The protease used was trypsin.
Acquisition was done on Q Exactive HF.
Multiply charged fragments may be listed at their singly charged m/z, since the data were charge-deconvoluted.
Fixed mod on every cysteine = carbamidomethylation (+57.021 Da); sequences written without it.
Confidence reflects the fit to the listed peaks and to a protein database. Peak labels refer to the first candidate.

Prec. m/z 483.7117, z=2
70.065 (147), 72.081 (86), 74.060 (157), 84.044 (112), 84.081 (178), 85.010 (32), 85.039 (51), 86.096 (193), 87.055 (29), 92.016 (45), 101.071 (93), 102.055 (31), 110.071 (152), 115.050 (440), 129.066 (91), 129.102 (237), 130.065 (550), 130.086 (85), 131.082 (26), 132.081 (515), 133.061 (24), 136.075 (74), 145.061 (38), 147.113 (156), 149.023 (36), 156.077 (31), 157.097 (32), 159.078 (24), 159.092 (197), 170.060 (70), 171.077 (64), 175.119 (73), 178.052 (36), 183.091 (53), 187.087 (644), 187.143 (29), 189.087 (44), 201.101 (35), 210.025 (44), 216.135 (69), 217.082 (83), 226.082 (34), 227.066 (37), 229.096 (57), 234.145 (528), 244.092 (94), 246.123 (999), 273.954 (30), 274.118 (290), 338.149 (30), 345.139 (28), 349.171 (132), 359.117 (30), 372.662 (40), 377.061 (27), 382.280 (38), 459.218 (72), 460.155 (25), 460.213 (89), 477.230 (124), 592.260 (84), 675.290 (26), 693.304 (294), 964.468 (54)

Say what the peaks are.
147.113 y1 | 234.145 y2 | 349.171 y3 | 477.230 y4 | 592.260 y5 | 693.304 y6 | 274.118 b2 | 129.102 y1-H2O | 130.086 y1-NH3 | 216.135 y2-H2O | 459.218 y4-H2O | 675.290 y6-H2O | 338.149 y6-H2O 2+ | 246.123 a2 | 345.139 internal TDQ | 359.117 internal DQD | 74.060 immonium T | 84.044 immonium Q-NH3 | 84.081 immonium K-NH3 | 101.071 immonium Q | 159.092 immonium W

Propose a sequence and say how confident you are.
SWTDQDSK
Confidence: 0.99

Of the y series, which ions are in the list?
y1, y2, y3, y4, y5 and y6.

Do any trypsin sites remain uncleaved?
The peptide contains none.

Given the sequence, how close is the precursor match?
Theoretical m/z 483.7118; mass error -0.2 ppm.

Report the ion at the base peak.
It is a2 at m/z 246.123: the first 2 residues (SW), charge 1+, minus CO.